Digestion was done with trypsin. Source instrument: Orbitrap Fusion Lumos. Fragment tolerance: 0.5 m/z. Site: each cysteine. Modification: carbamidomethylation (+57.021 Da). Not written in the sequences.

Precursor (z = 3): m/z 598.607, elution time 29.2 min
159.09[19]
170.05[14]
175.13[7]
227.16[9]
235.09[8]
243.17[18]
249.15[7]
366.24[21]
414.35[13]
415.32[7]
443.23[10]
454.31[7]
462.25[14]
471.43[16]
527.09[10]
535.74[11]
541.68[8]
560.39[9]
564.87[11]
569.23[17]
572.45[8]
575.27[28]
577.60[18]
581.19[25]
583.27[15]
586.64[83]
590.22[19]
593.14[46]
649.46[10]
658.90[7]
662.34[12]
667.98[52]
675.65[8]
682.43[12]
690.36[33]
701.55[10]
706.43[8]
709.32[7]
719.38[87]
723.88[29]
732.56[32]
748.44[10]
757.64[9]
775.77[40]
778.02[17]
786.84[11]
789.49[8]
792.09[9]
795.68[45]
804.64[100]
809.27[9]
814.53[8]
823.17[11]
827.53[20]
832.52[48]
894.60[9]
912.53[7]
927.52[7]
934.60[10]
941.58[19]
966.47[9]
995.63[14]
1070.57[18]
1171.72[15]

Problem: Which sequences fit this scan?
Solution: WGSEYTENHDLSSLR
Confidence: very high

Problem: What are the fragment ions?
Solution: 175.13 is y1 +R | 462.25 is y4 +SSL | 575.27 is y5 +L | 690.36 is y6 +D | 827.53 is y7 +H | 414.35 is y7²⁺ | 941.58 is y8 +N | 471.43 is y8²⁺ | 1070.57 is y9 +E | 535.74 is y9²⁺ | 1171.72 is y10 +T | 586.64 is y10²⁺ | 667.98 is y11²⁺ +Y | 732.56 is y12²⁺ +E | 775.77 is y13²⁺ +S | 804.64 is y14²⁺ +G | 658.90 is y11-H2O²⁺ | 701.55 is b12-H2O²⁺ | 159.09 is imm(W)

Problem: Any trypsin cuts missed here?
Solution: None present.

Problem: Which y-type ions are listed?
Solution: y1, y4, y5, y6, y7, y8, y9, y10, y11, y12, y13 and y14.

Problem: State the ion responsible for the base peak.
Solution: Ion y14²⁺ is the peak at m/z 804.64: the last 14 residues (GSEYTENHDLSSLR), charge 2+.

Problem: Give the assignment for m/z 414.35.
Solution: That's y7²⁺ at m/z 414.35, in other words the last 7 residues (HDLSSLR), charge 2+.